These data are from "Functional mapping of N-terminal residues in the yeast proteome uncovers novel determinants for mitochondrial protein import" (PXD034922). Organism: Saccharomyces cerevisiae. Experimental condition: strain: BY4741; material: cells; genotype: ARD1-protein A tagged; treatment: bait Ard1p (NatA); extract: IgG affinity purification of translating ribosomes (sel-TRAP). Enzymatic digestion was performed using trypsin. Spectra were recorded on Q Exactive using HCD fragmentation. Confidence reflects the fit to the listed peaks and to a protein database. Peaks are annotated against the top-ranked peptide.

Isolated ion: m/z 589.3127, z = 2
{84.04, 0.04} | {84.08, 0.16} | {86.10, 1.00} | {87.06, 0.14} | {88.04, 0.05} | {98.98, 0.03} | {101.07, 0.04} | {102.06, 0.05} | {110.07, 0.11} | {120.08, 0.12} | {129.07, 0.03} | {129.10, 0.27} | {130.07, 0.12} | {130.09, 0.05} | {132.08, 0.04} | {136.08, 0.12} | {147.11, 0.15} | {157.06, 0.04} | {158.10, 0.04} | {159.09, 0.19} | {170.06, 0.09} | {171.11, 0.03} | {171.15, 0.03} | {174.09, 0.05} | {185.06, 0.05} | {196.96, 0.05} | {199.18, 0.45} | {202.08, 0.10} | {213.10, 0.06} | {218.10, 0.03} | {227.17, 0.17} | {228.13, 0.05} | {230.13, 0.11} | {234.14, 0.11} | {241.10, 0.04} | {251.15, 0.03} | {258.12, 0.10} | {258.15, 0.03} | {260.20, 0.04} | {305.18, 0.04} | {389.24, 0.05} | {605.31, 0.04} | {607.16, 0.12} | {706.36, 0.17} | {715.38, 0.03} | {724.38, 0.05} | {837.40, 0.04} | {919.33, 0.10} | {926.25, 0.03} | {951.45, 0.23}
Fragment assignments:
mz,ion
147.11,y1 +K
260.20,y2 +I
389.24,y3 +E
605.31,y5 +TD
706.36,y6 +T
837.40,y7 +M
951.45,y8 +N
227.17,b2 +LL
129.10,y1-H2O
130.09,y1-NH3
199.18,a2
228.13,int. LN
84.04,immonium E-H2O
84.08,immonium K-NH3
86.10,immonium L/I
87.06,immonium N
88.04,immonium D
102.06,immonium E
Best match: LLNMTTDEIK (confidence 99%)
PTMs: none
Formula: C50H88N12O18S
Precursor mass error: +4.1 ppm
Matched intensity: 59%
Cleavages seen: 7 of 9
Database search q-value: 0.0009
Protein: E3 ubiquitin-protein ligase HUL5 (HUL5, P53119)
Neutral mass: 1176.611 Da